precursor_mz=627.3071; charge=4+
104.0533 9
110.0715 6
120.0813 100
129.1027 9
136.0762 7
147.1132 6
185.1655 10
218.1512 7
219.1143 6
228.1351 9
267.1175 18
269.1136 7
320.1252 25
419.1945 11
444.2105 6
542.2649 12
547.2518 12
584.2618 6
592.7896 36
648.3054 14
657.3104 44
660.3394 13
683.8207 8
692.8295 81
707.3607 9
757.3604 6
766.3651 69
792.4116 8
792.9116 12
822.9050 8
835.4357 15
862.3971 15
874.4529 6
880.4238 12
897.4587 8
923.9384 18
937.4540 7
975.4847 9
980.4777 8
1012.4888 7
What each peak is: imm. H = 110.0715, imm. F = 120.0813, y(1)-18 = 129.1027, y(1) = 147.1132, y(2) = 218.1512, int FA = 219.1143, int VQ = 228.1351, b(3) = 320.1252, b(4) = 419.1945, int QISD = 444.2105, y(9)(2+) = 542.2649, b(5) = 547.2518, y(10)(2+) = 592.7896, y(11)-18(2+) = 648.3054, y(11)(2+) = 657.3104, b(6) = 660.3394, y(12)-18(2+) = 683.8207, y(12)(2+) = 692.8295, y(13)-18(2+) = 757.3604, y(13)(2+) = 766.3651, y(14)(2+) = 822.9050, b(8) = 862.3971, y(15)(2+) = 880.4238, y(7) = 897.4587, y(16)(2+) = 923.9384, b(9) = 975.4847, y(17)(2+) = 980.4777, y(8) = 1012.4888
Call: DGFVQISDIFAETADQEREHAK
Match confidence: very high, 99%
Alternatives: none found
Modifications: none
Monoisotopic mass: 2505.1772 Da
Intensity explained: 83%
Bond coverage: 15 of 21

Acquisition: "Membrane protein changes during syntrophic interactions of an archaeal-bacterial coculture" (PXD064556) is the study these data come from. Organisms in this study: Nitratidesulfovibrio vulgaris str. Hildenborough and Methanococcus maripaludis S2. Sample conditions: material: whole cells; medium: CCMA medium, anaerobic, 37 °C; time: stationary phase. Peptides were generated by digestion with trypsin. Fragmentation by HCD; spectra measured on Orbitrap Exploris 480.